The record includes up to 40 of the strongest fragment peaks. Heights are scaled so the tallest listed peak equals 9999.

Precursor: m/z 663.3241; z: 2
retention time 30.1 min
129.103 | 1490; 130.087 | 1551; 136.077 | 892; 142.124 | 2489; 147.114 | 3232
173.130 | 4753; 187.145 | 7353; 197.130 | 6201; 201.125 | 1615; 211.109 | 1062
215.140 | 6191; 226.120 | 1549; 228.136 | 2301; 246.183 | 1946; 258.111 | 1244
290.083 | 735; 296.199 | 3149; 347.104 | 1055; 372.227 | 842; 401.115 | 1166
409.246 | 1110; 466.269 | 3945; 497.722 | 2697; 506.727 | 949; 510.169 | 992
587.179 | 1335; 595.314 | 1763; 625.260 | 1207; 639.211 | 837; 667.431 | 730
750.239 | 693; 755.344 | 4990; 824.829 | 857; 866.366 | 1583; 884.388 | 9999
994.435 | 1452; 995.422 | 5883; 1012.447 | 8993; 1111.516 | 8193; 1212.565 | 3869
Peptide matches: {"ITVQEC[+57.0215]EGYVK": 0.99}
Modified residues: carbamidomethylation on C6
Elemental formula: C57H92N14O20S
Monoisotopic mass: 1324.6333 Da
Intensity explained: 87%
Bond coverage: 10 of 10
Organism: Trichoplusia ni
Residues whose order the peaks leave open: none
Fragment assignments: 884.388 = y7 | 1012.447 = y8 | 1111.516 = y9 | 187.145 = a2 | 197.130 = b2-H2O | 215.140 = b2 | 995.422 = y8-NH3 | 755.344 = y6 | 173.130 = internal TV-CO | 466.269 = y4 | 1212.565 = y10 | 147.114 = y1 | 296.199 = b3-H2O | 497.722 = y8-H2O++ | 228.136 = internal VQ | 246.183 = y2 | 595.314 = y5 | 201.125 = internal TV | 130.087 = y1-NH3 | 129.103 = y1-H2O | 994.435 = y8-H2O | 258.111 = internal QE | 409.246 = y3 | 347.104 = internal C[+57.0215]EG | 510.169 = internal C[+57.0215]EGY | 506.727 = y8++ | 136.077 = immonium Y | 290.083 = internal EC[+57.0215]

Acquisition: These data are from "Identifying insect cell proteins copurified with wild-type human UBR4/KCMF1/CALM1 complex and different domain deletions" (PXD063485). organism=Trichoplusia ni. Experimental condition: strain: High Five cells; material: purified recombinant human UBR4/KCMF1/CALM1 complex with copurified insect proteins; extract: HisTrap affinity and size-exclusion purification. The digestion used trypsin. The instrument in this experiment was Orbitrap Exploris 480; ions were fragmented by HCD.